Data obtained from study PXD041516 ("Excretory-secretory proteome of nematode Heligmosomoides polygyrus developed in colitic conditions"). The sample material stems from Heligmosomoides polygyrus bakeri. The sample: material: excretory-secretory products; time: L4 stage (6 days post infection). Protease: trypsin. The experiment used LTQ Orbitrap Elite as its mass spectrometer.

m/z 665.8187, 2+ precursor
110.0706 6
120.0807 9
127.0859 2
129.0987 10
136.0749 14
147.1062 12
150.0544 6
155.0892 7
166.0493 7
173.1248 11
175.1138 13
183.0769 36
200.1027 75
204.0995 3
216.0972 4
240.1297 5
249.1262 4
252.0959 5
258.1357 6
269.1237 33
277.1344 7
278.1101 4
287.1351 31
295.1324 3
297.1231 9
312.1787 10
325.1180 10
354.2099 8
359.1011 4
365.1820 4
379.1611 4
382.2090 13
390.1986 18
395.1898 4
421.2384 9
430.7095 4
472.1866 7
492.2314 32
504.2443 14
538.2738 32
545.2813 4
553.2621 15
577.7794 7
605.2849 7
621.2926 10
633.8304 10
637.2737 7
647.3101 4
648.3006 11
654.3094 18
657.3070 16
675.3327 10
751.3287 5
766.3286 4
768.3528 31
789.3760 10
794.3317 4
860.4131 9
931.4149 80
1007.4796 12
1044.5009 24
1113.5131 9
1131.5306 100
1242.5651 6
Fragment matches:
ion	m/z
Imm-Y	136.0749
b2-NH3+	183.0769
b2+	200.1027
int QS	216.0972
b3-H2O+	269.1237
b3+	287.1351
int YNT	379.1611
b4-H2O+	382.2090
y3+	390.1986
y4+	553.2621
y10-H2O++	621.2926
y5+	654.3094
prec-NH3++	657.3070
y6-NH3+	751.3287
y6+	768.3528
y7+	931.4149
y8+	1044.5009
y9-H2O+	1113.5131
y9+	1131.5306
y10-NH3+	1242.5651
Interpretation: AQSIYNTYNEK (confidence 0.99)
PTMs: none; Formula: C58H87N15O21; Cleavages seen: 7 of 10; Protein match: TipAS domain-containing protein (HPBE_LOCUS325, A0A3P7U868); Observed mass: 1329.623 Da; Residues the ladder does not order: A1-Q2, N9-K11